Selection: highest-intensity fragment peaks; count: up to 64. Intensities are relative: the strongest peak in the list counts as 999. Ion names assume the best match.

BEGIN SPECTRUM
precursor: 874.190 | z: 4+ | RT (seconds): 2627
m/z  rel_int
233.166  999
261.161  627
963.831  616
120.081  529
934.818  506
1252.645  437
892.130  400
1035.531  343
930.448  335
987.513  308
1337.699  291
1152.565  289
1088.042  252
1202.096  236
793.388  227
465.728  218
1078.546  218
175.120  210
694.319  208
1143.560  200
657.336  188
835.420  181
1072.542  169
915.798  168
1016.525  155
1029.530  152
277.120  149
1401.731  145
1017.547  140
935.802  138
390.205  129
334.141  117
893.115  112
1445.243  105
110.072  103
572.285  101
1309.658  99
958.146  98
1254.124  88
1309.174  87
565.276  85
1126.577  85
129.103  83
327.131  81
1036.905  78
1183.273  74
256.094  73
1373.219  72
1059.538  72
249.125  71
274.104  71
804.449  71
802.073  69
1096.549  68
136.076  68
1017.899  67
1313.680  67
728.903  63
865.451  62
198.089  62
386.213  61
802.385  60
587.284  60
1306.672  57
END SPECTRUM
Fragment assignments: {"175.120": "y1", "565.276": "y4", "694.319": "y5", "793.388": "y6", "930.448": "y7", "465.728": "y7(2+)", "1143.560": "y9", "572.285": "y9(2+)", "1313.680": "y11", "657.336": "y11(2+)", "1059.538": "y18(2+)", "1088.042": "y19(2+)", "1152.565": "y20(2+)", "1202.096": "y21(2+)", "835.420": "y22(3+)", "1309.174": "y23(2+)", "915.798": "y25(3+)", "261.161": "b2", "390.205": "b3", "587.284": "b6-H2O", "802.385": "b9-H2O", "233.166": "a2", "249.125": "int. FE-CO", "256.094": "int. EGS-H2O", "274.104": "int. EGS", "277.120": "int. FE", "334.141": "int. FEG", "110.072": "imm. H", "120.081": "imm. F", "136.076": "imm. Y"}
Shortlist:
1. LFEGSASGAGLTVEGALREGYDAVNVHVEQFDR	confident, 99%
Formula: C152H233N43O52; Calculated monoisotopic mass: 3492.6910 Da; Bonds covered: 16 of 32; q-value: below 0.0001; Source protein: Pyridine nucleotide-disulfide oxidoreductase (DVU_3212, Q726E1); Species: Nitratidesulfovibrio vulgaris

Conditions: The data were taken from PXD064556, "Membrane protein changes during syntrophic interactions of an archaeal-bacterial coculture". Species in the dataset: Nitratidesulfovibrio vulgaris str. Hildenborough and Methanococcus maripaludis S2. Protease for the digest: trypsin. Precursors were fragmented using HCD; instrument: Orbitrap Exploris 480.